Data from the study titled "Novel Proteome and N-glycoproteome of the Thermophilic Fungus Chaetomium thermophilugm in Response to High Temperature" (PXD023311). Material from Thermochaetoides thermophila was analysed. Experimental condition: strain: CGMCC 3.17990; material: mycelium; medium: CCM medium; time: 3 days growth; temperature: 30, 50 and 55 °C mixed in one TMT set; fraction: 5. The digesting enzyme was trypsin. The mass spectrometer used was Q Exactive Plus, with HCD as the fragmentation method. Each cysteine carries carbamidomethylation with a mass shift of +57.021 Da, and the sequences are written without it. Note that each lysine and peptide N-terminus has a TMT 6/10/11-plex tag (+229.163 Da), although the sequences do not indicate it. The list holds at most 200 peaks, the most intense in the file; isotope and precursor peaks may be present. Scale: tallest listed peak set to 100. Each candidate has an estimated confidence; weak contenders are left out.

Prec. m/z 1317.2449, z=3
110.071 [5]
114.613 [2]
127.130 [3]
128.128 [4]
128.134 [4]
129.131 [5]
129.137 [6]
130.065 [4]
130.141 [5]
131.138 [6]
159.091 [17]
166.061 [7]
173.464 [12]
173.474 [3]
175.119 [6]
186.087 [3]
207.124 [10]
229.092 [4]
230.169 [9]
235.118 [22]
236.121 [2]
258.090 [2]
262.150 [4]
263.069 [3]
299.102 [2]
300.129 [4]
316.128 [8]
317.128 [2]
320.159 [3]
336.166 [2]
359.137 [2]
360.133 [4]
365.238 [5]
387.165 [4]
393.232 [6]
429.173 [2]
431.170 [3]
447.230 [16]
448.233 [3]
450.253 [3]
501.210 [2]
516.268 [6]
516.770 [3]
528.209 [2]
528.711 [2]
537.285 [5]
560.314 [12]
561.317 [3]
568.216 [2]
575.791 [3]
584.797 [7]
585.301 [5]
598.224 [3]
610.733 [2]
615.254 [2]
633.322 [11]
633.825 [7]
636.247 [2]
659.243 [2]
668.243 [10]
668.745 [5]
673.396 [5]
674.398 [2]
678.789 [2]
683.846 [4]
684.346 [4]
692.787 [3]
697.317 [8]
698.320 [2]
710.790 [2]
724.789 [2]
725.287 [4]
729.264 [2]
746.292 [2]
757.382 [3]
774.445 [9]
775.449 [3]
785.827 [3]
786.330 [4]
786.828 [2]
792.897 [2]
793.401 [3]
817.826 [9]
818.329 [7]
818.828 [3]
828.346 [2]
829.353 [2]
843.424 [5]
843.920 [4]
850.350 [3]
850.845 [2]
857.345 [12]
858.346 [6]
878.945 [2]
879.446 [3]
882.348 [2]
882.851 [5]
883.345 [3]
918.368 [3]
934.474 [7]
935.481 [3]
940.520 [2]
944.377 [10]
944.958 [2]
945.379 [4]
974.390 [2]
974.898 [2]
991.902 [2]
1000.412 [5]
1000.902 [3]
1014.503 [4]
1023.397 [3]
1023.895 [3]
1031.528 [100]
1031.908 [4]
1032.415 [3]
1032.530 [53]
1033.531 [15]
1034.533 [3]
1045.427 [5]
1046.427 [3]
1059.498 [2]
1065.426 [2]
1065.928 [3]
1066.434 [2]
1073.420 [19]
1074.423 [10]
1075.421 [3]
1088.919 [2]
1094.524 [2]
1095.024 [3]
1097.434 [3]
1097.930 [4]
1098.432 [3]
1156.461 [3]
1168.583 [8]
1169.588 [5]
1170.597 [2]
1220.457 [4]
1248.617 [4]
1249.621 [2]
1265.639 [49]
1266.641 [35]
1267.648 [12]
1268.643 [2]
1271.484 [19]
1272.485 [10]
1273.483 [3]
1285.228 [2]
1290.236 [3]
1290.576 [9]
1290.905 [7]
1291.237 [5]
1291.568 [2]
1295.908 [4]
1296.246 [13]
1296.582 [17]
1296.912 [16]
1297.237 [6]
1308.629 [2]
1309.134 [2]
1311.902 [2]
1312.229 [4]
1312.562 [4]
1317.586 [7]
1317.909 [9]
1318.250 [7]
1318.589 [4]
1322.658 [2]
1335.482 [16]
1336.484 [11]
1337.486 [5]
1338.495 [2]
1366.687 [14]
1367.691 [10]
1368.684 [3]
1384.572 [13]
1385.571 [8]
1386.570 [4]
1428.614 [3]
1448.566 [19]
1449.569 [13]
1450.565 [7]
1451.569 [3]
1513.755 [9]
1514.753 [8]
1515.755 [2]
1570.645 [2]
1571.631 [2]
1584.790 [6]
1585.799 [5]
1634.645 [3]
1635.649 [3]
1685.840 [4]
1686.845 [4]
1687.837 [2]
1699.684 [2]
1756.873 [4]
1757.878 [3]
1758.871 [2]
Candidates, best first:
#1 YGSCCSEM(ox)DIWEANNMATAFTPHPCTIIGQSR [confident, 99%]
Chemical formula: C163[13C]4H254N45[15N]O55S5
Error: -1.8 ppm
Matched intensity: 78%
Backbone bonds with an ion: 26 of 31
From protein: Glucanase (CTHT_0031000, G0S477)
Protein's organism: Chaetomium thermophilum
Order not fixed by the main ion series: E12-M16, G29-Q30
Peak annotations:
  175.119 y1
  262.150 y2
  447.230 y4
  560.314 y5
  673.396 y6
  774.445 y7
  934.474 y8
  1031.528 y9
  516.268 y9++
  1168.583 y10
  584.797 y10++
  1265.639 y11
  633.322 y11++
  1366.687 y12
  683.846 y12++
  1513.755 y13
  757.382 y13++
  1584.790 y14
  792.897 y14++
  1685.840 y15
  843.424 y15++
  1756.873 y16
  878.945 y16++
  393.232 b1
  450.253 b2
  537.285 b3
  697.317 b4
  857.345 b5
  944.377 b6
  1073.420 b7
  1220.457 b8
  1335.482 b9
  1448.566 b10
  1634.645 b11
  1014.503 y9-NH3
  575.791 y10-H2O++
  1248.617 y11-NH3
  1156.461 b8-CH4SO
  1271.484 b9-CH4SO
  1384.572 b10-CH4SO
  1570.645 b11-CH4SO
  1699.684 b12-CH4SO
  365.238 a1
  829.353 a5
  1045.427 a7
  1295.908 prec-CH4SO+++
  186.087 AN internal
  207.124 PH-CO internal
  229.092 NN internal
  235.118 PH internal
  258.090 PC internal
  263.069 M(ox)D internal
  300.129 ANN internal
  316.128 WE internal
  317.128 NMA internal
  320.159 TAF internal
  336.166 TPH internal
  359.137 PCT internal
  360.133 NNM internal
  387.165 WEA internal
  429.173 EANN internal
  431.170 ANNM internal
  501.210 WEAN internal
  585.301 PCTII internal
  110.071 immonium H
  159.091 immonium W
  230.169 whole tag
  127.130 reporter ion
  128.128 reporter ion
  128.134 reporter ion
  129.131 reporter ion
  129.137 reporter ion
  130.141 reporter ion
  131.138 reporter ion
  236.121 PH internal M+1
  448.233 y4 M+1
  516.770 y9++ M+1
  561.317 y5 M+1
  633.825 y11++ M+1
  674.398 y6 M+1
  684.346 y12++ M+1
  698.320 b4 M+1
  775.449 y7 M+1
  793.401 y14++ M+1
  843.920 y15++ M+1
  858.346 b5 M+1
  879.446 y16++ M+1
  935.481 y8 M+1
  945.379 b6 M+1
  1032.530 y9 M+1
  1033.531 y9 M+2
  1034.533 y9 M+3
  1046.427 a7 M+1
  1074.423 b7 M+1
  1075.421 b7 M+2
  1169.588 y10 M+1
  1170.597 y10 M+2
  1249.621 y11-NH3 M+1
  1266.641 y11 M+1
  1267.648 y11 M+2
  1268.643 y11 M+3
  1272.485 b9-CH4SO M+1
  1273.483 b9-CH4SO M+2
  1296.246 prec-CH4SO+++ M+1
  1296.582 prec-CH4SO+++ M+2
  1296.912 prec-CH4SO+++ M+3
  1336.484 b9 M+1
  1337.486 b9 M+2
  1338.495 b9 M+3
  1367.691 y12 M+1
  1368.684 y12 M+2
  1385.571 b10-CH4SO M+1
  1386.570 b10-CH4SO M+2
  1449.569 b10 M+1
  1450.565 b10 M+2
  1451.569 b10 M+3
  1514.753 y13 M+1
  1515.755 y13 M+2
  1585.799 y14 M+1
  1635.649 b11 M+1
  1686.845 y15 M+1
  1687.837 y15 M+2
  1757.878 y16 M+1
  1758.871 y16 M+2